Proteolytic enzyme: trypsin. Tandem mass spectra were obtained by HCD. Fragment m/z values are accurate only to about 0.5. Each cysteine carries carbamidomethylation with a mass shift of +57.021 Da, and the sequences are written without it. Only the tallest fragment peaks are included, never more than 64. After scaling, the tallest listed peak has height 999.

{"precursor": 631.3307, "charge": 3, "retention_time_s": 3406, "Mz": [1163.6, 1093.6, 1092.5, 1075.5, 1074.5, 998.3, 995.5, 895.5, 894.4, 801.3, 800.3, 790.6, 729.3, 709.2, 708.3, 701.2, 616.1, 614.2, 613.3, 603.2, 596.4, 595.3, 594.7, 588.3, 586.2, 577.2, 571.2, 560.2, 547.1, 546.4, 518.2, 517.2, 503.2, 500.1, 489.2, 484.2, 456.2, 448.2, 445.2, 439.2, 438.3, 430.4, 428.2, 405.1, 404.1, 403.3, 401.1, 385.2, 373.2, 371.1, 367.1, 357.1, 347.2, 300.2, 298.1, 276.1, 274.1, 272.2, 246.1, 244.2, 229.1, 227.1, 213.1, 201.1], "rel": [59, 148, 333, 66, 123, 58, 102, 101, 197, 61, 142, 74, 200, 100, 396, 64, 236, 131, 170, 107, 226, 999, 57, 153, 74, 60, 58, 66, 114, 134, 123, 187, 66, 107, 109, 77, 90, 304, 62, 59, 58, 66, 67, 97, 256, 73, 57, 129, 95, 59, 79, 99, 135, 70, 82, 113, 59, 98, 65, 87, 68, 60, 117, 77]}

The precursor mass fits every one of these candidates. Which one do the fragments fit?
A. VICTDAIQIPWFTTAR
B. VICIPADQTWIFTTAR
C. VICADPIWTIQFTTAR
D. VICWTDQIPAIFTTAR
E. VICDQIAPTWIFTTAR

Candidate E.

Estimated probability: 99%
Marked peaks: 246.1 -> y(2); 347.2 -> y(3); 448.2 -> y(4); 595.3 -> y(5); 298.1 -> y(5)^2+; 708.3 -> y(6); 894.4 -> y(7); 995.5 -> y(8); 1092.5 -> y(9); 1163.6 -> y(10); 213.1 -> b(2); 373.2 -> b(3); 616.1 -> b(5); 729.3 -> b(6); 800.3 -> b(7); 998.3 -> b(9); 500.1 -> b(9)^2+; 229.1 -> y(2)-NH3; 577.2 -> y(5)-H2O; 1074.5 -> y(9)-H2O; 588.3 -> a(5); 596.4 -> y(5) M+1; 709.2 -> y(6) M+1; 801.3 -> b(7) M+1; 895.5 -> y(7) M+1; 1093.6 -> y(9) M+1